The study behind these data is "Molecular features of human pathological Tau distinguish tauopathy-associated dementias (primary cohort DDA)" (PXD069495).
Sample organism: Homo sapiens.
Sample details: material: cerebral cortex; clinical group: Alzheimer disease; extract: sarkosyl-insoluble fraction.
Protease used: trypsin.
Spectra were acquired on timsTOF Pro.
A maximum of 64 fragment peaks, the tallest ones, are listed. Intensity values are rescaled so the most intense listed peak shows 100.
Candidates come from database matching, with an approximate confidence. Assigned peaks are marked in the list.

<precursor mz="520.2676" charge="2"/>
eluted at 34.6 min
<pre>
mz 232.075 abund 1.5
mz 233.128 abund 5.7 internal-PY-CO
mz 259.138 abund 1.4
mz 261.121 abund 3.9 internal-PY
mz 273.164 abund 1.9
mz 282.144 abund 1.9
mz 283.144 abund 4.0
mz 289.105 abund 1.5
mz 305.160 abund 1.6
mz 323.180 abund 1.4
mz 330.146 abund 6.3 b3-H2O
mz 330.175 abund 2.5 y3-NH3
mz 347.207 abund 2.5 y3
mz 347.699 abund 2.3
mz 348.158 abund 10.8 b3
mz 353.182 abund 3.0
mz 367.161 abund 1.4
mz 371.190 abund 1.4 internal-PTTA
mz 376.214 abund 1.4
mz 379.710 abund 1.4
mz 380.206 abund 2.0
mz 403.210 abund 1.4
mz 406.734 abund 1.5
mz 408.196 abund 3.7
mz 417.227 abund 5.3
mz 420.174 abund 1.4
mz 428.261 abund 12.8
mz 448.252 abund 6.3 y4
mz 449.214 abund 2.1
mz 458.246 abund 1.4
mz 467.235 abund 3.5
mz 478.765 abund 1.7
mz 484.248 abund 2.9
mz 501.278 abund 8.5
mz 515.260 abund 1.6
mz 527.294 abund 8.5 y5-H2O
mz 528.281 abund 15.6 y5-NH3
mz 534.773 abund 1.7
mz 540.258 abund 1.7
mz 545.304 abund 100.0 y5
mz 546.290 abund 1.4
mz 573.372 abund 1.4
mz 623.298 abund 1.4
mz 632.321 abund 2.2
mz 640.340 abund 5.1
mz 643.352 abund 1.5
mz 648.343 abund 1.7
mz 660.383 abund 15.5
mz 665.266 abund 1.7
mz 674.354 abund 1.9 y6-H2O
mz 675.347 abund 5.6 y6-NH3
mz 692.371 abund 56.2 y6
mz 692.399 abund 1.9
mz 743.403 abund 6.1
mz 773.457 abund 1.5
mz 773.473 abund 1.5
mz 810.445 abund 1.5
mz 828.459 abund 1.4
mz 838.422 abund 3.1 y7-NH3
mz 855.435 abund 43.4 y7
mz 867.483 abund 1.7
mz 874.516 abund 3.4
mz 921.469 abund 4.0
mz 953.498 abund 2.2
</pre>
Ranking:
1. SPYFPTTAR	99%
Mods: none; Precursor error: +6.9 ppm; Explained intensity: 67%; Bonds covered: 5 of 8; Protein: Electrogenic sodium bicarbonate cotransporter 1 (SLC4A4, Q9Y6R1); Residues: 716-724; Stretches of unproven order: S1-P2, T7-R9